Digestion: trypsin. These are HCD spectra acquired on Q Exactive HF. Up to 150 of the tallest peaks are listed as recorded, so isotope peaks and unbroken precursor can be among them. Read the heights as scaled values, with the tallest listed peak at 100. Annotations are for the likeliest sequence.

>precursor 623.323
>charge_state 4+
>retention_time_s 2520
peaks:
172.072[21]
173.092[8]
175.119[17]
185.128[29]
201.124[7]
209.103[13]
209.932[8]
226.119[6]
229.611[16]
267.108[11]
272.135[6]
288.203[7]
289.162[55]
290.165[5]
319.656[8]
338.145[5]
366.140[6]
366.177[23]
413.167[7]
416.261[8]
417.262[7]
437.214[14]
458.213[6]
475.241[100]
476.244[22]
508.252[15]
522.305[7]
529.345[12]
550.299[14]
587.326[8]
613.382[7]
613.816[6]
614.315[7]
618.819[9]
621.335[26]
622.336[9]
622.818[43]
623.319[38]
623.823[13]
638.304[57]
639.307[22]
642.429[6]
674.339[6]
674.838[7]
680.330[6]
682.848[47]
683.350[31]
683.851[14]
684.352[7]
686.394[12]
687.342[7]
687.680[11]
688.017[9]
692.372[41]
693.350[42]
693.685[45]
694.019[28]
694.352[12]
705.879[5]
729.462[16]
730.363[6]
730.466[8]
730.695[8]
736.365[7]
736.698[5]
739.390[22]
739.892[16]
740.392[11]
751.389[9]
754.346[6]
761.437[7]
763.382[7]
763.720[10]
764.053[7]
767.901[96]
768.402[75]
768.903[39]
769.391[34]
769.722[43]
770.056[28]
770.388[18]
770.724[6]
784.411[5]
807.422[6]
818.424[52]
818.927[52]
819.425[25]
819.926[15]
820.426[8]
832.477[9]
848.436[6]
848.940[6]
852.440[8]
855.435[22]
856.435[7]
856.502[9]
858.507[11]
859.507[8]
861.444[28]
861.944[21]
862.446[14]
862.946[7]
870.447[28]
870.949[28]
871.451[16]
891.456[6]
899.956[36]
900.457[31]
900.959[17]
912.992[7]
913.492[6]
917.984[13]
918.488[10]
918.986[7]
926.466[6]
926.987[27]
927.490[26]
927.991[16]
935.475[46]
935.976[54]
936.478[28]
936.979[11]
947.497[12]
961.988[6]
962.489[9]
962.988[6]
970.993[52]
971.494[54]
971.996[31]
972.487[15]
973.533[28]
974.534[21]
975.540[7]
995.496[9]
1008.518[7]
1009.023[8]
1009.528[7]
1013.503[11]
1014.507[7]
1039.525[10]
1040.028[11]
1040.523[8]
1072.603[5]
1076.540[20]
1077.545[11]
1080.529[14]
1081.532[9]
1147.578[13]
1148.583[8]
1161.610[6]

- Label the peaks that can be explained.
  175.12 y1, 185.13 b2, 209.10 int. HA, 229.61 y4-NH3^2, 267.11 int. EH, 272.14 y3-NH3, 289.16 y3, 290.17 y3 13C, 319.66 y5^2, 338.15 int. EHA, 366.18 int. VEH, 437.21 int. VEHA, 458.21 y4-NH3, 475.24 y4, 476.24 y4 13C, 522.31 a5, 550.30 b5, 618.82 y10^2, 621.34 b6, 622.34 b6 13C, 623.32 prec^4, 638.30 y5, 639.31 y5 13C, 674.34 y11-NH3^2, 674.84 y11-NH3^2 13C, 682.85 y11^2, 683.35 y11^2 13C, 683.85 y11^2 13C2, 684.35 y11^2 13C3, 692.37 b7, 693.35 y18^3, 693.69 y18^3 13C, 694.02 y18^3 13C2, 694.35 y18^3 13C3, 705.88 b13^2, 736.37 y19^3, 736.70 y19^3 13C, 739.39 y12^2, 739.89 y12^2 13C, 740.39 y12^2 13C2, 751.39 y6, 767.90 y13^2, 768.40 y13^2 13C, 768.90 y13^2 13C2, 769.39 y20^3, 769.72 y20^3 13C, 770.06 y20^3 13C2, 770.39 y20^3 13C3, 818.42 y14^2, 818.93 y14^2 13C, 819.43 y14^2 13C2, 819.93 y14^2 13C3, 852.44 y7, 855.44 b8, 856.44 b8 13C, 861.44 b16-H2O^2, 861.94 b16-H2O^2 13C, 862.45 b16-H2O^2 13C2, 862.95 b16-H2O^2 13C3, 870.45 b16^2, 870.95 b16^2 13C, 871.45 b16^2 13C2, 899.96 y15^2, 900.46 y15^2 13C, 900.96 y15^2 13C2, 917.98 b17-H2O^2, 918.49 b17-H2O^2 13C, 918.99 b17-H2O^2 13C2, 926.47 y16-H2O^2, 926.99 b17^2, 927.49 b17^2 13C, 927.99 b17^2 13C2, 935.48 y16^2, 935.98 y16^2 13C, 936.48 y16^2 13C2, 936.98 y16^2 13C3, 961.99 y17-H2O^2, 962.49 y17-NH3^2, 962.99 y17-NH3^2 13C, 970.99 y17^2, 971.49 y17^2 13C, 972.00 y17^2 13C2, 995.50 b10-H2O, 1008.52 b18^2, 1009.02 b18^2 13C, 1009.53 b18^2 13C2, 1013.50 b10, 1014.51 b10 13C, 1039.53 y18^2, 1040.03 y18^2 13C, 1040.52 y18^2 13C2, 1080.53 y9, 1081.53 y9 13C

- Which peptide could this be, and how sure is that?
  AIVEHAAYTGIQRPMTLYWGGR [99%]

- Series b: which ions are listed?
  b2, b5, b6, b7, b8, b10, b13, b16, b17 and b18.